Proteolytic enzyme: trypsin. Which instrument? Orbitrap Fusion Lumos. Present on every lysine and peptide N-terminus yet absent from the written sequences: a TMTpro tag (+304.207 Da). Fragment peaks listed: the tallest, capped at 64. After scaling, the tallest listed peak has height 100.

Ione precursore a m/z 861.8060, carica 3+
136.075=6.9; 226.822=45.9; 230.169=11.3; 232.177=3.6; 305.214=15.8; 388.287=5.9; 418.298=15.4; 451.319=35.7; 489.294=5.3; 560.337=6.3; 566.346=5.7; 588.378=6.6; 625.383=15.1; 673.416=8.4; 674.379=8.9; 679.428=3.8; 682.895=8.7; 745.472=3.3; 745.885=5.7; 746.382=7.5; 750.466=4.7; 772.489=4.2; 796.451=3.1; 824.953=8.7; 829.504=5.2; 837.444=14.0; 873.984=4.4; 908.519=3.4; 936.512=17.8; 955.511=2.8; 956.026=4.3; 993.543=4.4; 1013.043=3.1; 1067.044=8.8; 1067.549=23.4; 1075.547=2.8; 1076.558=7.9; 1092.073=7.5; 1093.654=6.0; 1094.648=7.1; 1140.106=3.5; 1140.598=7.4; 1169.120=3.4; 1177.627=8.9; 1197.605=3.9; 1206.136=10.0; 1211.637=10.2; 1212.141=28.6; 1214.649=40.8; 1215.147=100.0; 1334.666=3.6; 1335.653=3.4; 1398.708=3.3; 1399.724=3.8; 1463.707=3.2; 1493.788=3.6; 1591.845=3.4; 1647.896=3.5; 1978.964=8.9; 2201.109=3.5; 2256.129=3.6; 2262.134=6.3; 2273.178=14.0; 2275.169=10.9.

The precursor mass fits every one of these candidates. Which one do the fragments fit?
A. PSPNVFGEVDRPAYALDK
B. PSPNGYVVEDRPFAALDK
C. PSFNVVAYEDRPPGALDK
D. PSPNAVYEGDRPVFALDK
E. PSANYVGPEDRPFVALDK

Answer: E

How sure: 0.99
Labelled peaks: 451.319 [y1], 566.346 [y2], 679.428 [y3], 750.466 [y4], 1093.654 [y7], 625.383 [y8(2+)], 682.895 [y9(2+)], 1647.896 [y12], 873.984 [y13(2+)], 955.511 [y14(2+)], 489.294 [b2], 560.337 [b3], 674.379 [b4], 837.444 [b5], 936.512 [b6], 993.543 [b7], 1334.666 [b10], 745.885 [b11(2+)], 1067.044 [b17(2+)], 908.519 [a6], 136.075 [Y immonium], 305.214 [cleaved tag], 746.382 [b11(2+) isotope], 1094.648 [y7 isotope]